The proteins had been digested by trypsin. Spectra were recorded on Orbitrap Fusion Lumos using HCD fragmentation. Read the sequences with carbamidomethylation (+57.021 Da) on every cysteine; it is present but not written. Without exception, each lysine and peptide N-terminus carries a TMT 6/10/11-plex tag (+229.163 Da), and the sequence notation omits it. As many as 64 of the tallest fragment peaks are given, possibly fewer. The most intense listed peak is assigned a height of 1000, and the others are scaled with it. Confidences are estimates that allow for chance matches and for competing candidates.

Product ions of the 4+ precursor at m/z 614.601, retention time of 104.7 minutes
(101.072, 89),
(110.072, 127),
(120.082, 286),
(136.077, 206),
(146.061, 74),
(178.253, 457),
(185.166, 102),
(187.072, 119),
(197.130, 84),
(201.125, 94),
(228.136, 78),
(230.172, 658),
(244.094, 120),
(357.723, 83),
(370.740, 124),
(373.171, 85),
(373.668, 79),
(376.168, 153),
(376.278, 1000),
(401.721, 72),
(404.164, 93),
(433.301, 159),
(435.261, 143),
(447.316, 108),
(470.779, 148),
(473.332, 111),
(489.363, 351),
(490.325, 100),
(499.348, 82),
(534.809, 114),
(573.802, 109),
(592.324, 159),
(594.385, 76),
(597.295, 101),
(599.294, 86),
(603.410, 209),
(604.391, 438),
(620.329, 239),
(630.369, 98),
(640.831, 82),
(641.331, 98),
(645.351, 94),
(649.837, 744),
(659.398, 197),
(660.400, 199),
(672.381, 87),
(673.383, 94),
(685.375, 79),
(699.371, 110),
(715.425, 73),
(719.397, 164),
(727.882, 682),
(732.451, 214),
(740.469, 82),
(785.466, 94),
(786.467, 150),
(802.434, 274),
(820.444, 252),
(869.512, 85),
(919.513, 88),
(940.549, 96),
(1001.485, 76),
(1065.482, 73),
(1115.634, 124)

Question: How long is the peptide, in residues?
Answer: Peptide length = 18 residues.

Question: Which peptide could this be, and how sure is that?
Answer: FLLHEAQDDVGVAVQDIK
P(correct): 99%

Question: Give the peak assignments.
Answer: imm. Q at 101.072 | imm. H at 110.072 | imm. F at 120.082 | internal-VQ at 228.136 | whole tag at 230.172 | internal-QD at 244.094 | y4-H2O++ at 357.723 | b4++ at 370.740 | y1 at 376.278 | b5++ at 435.261 | b6++ at 470.779 | y2 at 489.363 | b2 at 490.325 | b7++ at 534.809 | b8++ at 592.324 | b3 at 603.410 | y3 at 604.391 | b9-H2O++ at 640.831 | b9-H2O++ isotope at 641.331 | b9++ at 649.837 | b10++ at 699.371 | y4-NH3 at 715.425 | b11++ at 727.882 | y4 at 732.451 | b4 at 740.469 | b5 at 869.512 | b6 at 940.549

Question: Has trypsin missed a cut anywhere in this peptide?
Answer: Zero missed sites.